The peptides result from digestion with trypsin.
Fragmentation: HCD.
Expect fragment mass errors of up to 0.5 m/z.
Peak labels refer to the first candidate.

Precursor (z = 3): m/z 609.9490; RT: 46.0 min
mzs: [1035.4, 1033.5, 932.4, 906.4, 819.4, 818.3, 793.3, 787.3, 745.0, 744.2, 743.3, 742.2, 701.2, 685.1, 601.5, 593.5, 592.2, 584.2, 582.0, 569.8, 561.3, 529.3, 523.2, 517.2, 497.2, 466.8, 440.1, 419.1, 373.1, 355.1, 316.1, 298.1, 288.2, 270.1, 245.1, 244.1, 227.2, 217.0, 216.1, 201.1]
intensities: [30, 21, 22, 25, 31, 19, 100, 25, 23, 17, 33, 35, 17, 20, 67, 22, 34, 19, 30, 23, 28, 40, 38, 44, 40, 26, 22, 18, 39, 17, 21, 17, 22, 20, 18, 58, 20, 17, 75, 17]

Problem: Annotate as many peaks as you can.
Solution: y3 373.1, y5 601.5, y6 787.3, y9++ 569.8, y11++ 701.2, y13++ 793.3, y13+++ 529.3, b2 244.1, y5-NH3 584.2, a2 216.1

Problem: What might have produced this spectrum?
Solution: GWPSMMHTIWNNPEK
Certainty: 99%
Not ruled out: none found

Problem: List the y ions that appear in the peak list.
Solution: y3, y5, y6, y9, y11 and y13.

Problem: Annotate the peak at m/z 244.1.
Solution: Ion: b2. m/z: 244.1. Corresponds to the first 2 residues (GW), charge 1+.